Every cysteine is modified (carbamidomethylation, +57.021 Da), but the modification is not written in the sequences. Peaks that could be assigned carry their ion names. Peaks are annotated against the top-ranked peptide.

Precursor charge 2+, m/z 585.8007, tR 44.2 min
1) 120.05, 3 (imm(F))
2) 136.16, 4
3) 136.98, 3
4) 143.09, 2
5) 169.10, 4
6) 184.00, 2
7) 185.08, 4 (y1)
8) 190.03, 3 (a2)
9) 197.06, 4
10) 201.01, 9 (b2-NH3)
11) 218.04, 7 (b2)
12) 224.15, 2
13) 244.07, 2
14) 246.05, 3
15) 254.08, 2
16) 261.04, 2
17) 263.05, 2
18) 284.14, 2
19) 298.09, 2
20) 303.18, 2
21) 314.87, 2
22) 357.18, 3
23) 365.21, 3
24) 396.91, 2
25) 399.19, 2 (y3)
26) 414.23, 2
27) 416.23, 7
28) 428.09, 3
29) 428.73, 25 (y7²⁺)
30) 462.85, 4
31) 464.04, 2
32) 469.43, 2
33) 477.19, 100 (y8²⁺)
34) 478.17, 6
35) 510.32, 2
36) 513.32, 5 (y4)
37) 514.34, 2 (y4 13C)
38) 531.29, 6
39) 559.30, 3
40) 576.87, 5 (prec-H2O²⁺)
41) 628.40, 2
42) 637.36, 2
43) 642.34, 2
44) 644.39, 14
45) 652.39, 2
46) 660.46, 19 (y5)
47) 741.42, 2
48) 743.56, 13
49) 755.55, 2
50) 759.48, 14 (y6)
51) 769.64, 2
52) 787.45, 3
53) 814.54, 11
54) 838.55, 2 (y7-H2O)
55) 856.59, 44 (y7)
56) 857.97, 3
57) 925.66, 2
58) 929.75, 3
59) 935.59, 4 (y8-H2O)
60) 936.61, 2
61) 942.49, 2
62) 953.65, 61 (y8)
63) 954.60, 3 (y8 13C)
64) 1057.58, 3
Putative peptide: GCPPVFNTLR[Label:13C(6)15N(4)]
Probability: 0.99
Mods: a heavy SILAC label on R10 | Backbone bonds with an ion: 7 of 9 | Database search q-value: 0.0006 | Measured neutral mass: 1169.587 Da

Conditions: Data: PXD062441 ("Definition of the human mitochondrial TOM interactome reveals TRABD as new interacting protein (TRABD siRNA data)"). Species of origin: Homo sapiens. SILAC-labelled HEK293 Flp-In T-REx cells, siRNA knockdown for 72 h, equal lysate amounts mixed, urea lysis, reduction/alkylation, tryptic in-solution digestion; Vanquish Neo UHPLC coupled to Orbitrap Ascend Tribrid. Experimental condition: strain: HEK293 Flp-In T-REx; material: whole cell lysate; medium: SILAC DMEM high glucose with 10% dialyzed FBS; time: 72 h after siRNA transfection; silac mix: TRABD siRNA versus non-targeting siRNA. Digested with trypsin. The fragmentation method was HCD, and the measurements were made on Orbitrap Ascend. Expect fragment mass errors of up to 0.5 m/z.